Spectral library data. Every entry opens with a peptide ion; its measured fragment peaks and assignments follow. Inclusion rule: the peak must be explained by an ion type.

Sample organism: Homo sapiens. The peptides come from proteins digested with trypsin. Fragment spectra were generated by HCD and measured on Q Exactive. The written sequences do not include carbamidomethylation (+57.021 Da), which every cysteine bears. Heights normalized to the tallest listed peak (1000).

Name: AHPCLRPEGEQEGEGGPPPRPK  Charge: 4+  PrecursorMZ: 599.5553
1067.511 ... 90 "b20-18(2+)"
991.552 ... 82 "y10"
852.885 ... 183 "b16(2+)"
843.876 ... 30 "b16-18(2+)"
824.373 ... 42 "b15(2+)"
805.476 ... 331 "y8"
795.857 ... 61 "b14(2+)"
731.340 ... 166 "b13(2+)"
729.699 ... 331 "y20(3+)"
722.821 ... 33 "b13-17(2+)"
722.339 ... 41 "b13-18(2+)"
702.834 ... 112 "b12(2+)"
691.433 ... 391 "y6"
638.310 ... 179 "b11(2+)"
594.382 ... 616 "y5"
574.275 ... 80 "b10(2+)"
527.286 ... 29 "internal PCLR"
497.328 ... 209 "y4"
496.272 ... 35 "y10(2+)"
467.757 ... 21 "y9(2+)"
403.243 ... 95 "y8(2+)"
374.731 ... 65 "y7(2+)"
368.194 ... 20 "b6(2+)"
346.220 ... 447 "y6(2+)"
297.694 ... 111 "y5(2+)"
258.096 ... 30 "internal PC"
244.169 ... 41 "y2"
244.096 ... 41 "internal GEG"
209.106 ... 1000 "b2"
187.073 ... 97 "internal EG"
181.110 ... 208 "a2"
169.064 ... 21 "internal EG-18"
Estimated probability: 99%

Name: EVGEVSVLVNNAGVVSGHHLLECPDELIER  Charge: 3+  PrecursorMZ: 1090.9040
1386.702 ... 340 "y11"
1274.605 ... 453 "y10 isotope"
1273.608 ... 412 "y10"
1268.623 ... 338 "b13"
1229.597 ... 540 "y22(2+)"
1180.069 ... 644 "y21(2+)"
1160.541 ... 418 "y9"
1123.547 ... 630 "b11-17"
1031.500 ... 836 "y8"
952.479 ... 214 "y16(2+)"
859.433 ... 235 "y14(2+)"
700.352 ... 224 "b7"
682.355 ... 552 "b7-18"
659.379 ... 533 "y5"
601.283 ... 294 "b6"
583.277 ... 604 "b6-18"
496.251 ... 465 "b5-18"
415.186 ... 799 "b4"
286.141 ... 1000 "b3"
229.120 ... 410 "b2"
Estimated probability: 99%

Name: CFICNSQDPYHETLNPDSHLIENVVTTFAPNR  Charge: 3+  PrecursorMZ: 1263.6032
1879.744 ... 265 "b15"
1765.706 ... 128 "b14"
1495.720 ... 239 "y26-17(2+)"
1361.729 ... 1000 "y12 isotope"
1360.727 ... 983 "y12"
1247.655 ... 935 "y11"
1215.028 ... 151 "b20(2+)"
1206.493 ... 111 "b20-17(2+)"
1158.481 ... 97 "b19(2+)"
1149.467 ... 123 "b19-18(2+)"
1118.597 ... 533 "y10"
1025.386 ... 263 "b8"
1013.022 ... 193 "y18(2+) isotope"
1012.527 ... 113 "y18(2+)"
1004.536 ... 255 "y9"
955.991 ... 565 "y17(2+) isotope"
955.498 ... 401 "y17(2+)"
905.494 ... 653 "y8"
849.452 ... 256 "y15(2+)"
806.435 ... 673 "y7"
782.306 ... 104 "b6"
705.376 ... 264 "y6"
604.314 ... 98 "y5"
457.257 ... 309 "y4"
421.195 ... 305 "b3"
386.220 ... 421 "y3"
308.110 ... 525 "b2"
280.116 ... 438 "a2"
Estimated probability: 99%